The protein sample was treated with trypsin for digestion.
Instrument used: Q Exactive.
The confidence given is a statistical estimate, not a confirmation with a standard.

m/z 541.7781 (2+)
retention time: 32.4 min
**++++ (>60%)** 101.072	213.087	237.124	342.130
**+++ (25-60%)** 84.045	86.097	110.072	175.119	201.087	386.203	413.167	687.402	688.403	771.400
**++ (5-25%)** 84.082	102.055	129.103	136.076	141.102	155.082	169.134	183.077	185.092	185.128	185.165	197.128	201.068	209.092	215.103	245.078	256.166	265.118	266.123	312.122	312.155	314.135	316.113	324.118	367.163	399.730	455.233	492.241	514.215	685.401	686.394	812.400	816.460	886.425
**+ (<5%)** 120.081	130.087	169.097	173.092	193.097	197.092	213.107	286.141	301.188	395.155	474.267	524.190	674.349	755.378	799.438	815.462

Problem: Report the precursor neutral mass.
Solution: 1081.542 Da, obtained as 2 × (m/z − 1.00728).

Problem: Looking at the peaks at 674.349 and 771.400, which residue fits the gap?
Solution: Observed difference: 97.051. Matching residue: proline (P). Residue mass: 97.053.

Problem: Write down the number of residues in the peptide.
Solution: Its length is 10 residues.

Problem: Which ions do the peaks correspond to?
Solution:
175.119 y1+
474.267 y4+
674.349 y6+
771.400 y7+
386.203 y7++
886.425 y8+
492.241 y9++
197.128 b2+
312.155 b3+
169.134 a2+
84.045 imm(E-H2O)
102.055 imm(E)

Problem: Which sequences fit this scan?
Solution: {"VPDPAEVAER": 0.99}